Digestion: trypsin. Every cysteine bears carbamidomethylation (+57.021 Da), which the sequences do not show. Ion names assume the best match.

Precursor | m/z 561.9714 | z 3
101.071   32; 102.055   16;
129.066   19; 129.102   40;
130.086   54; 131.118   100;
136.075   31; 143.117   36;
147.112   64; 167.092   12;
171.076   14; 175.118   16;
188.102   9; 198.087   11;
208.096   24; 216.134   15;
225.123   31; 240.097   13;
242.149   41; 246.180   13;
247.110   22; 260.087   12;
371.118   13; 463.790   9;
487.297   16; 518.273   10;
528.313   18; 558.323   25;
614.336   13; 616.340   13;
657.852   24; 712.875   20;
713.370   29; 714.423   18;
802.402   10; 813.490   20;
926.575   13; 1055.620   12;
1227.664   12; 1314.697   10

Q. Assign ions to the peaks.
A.
- 101.071: immonium Q
- 102.055: immonium E
- 129.066: int GA
- 129.102: y1-H2O
- 130.086: y1-NH3
- 147.112: y1
- 225.123: b2-NH3
- 242.149: b2
- 246.180: y2
- 260.087: int SGD
- 463.790: y9++
- 528.313: y10++
- 558.323: y6
- 614.336: y12++
- 657.852: y13++
- 712.875: y14-H2O++
- 713.370: y14-NH3++
- 714.423: y7
- 813.490: y8
- 926.575: y9
- 1055.620: y10
- 1227.664: y12
- 1314.697: y13

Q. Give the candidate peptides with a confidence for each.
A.
* LQQSGDELVRPGASVK - 0.99